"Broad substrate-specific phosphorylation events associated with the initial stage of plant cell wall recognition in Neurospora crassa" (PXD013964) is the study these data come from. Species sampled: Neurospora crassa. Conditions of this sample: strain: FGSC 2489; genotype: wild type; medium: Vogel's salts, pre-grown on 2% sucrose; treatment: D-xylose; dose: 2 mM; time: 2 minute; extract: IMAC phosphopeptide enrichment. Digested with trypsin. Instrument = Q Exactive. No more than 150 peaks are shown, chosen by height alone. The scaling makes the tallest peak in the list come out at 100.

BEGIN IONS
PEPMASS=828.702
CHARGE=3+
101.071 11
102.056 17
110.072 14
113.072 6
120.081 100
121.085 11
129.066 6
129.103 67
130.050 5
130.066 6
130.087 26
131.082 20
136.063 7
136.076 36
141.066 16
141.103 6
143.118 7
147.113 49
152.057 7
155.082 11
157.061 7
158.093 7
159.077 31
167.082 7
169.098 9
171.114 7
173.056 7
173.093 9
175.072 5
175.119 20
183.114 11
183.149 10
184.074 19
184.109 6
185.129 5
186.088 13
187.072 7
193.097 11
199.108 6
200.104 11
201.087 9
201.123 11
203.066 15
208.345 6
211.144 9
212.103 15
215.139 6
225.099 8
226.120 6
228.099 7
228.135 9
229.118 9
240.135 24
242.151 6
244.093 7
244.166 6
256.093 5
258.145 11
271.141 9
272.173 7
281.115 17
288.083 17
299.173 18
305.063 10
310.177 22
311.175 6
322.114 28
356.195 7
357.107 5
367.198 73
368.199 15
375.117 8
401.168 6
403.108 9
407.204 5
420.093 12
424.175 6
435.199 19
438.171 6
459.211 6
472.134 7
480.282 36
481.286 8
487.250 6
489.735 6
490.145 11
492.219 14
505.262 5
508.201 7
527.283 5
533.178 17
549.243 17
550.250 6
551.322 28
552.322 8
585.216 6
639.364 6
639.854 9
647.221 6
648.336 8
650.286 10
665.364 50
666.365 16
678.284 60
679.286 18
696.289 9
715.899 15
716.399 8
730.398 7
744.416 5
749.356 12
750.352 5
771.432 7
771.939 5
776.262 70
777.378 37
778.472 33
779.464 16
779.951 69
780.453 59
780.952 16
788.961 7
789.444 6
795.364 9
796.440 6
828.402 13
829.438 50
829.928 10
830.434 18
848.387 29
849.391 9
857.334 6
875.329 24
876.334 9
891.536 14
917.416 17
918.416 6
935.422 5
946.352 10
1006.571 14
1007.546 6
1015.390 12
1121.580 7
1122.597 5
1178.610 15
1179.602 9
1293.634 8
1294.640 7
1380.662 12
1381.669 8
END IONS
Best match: S(+79.97)HDLGGEVASASDGDDLLNALGYK
Posterior probability: 0.99
Other candidates: none in contention
Modified residues: phosphorylation on S1
Intensity explained: 55%
Bond coverage: 18 of 23
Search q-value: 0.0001
Protein: Amino acid permease (NCU05776, V5IKP7)
Taxon: Neurospora crassa
Residues whose order the peaks leave open: S1-H2, A9-A11
Peaks accounted for:
mz,ion
147.113,y1
310.177,y2
367.198,y3
480.282,y4
551.322,y5
665.364,y6
891.536,y8
1006.571,y9
1121.580,y10
1178.610,y11
1293.634,y12
1380.662,y13
305.063,b2
420.093,b3
533.178,b4
647.221,b6
776.262,b7
875.329,b8
438.171,b8++
129.103,y1-H2O
130.087,y1-NH3
648.336,y6-NH3
322.114,b3-H3PO4
435.199,b4-H3PO4
492.219,b5-H3PO4
549.243,b6-H3PO4
678.284,b7-H3PO4
848.387,b9-H3PO4
935.422,b10-H3PO4
1015.390,b10-H2O
508.201,b10-H2O++
131.082,int AS-CO
141.066,int AS-H2O
143.118,int LG-CO
158.093,int NA-CO
159.077,int AS
171.114,int LG
173.056,int DG
175.072,int SD-CO
185.129,int AL
186.088,int NA
187.072,int GE
201.123,int DL-CO
203.066,int SD
228.135,int LN
229.118,int DL
240.135,int VAS-H2O
242.151,int ALG
244.093,int GGE
258.145,int VAS
288.083,int DGD
299.173,int LNA
356.195,int NALG
375.117,int SDGD
401.168,int GDDL
403.108,int DGDD
102.056,imm E
110.072,imm H
136.076,imm Y
368.199,y3 isotope
481.286,y4 isotope
550.250,b6-H3PO4 isotope
552.322,y5 isotope
666.365,y6 isotope
679.286,b7-H3PO4 isotope
849.391,b9-H3PO4 isotope
876.334,b8 isotope
1294.640,y12 isotope
1381.669,y13 isotope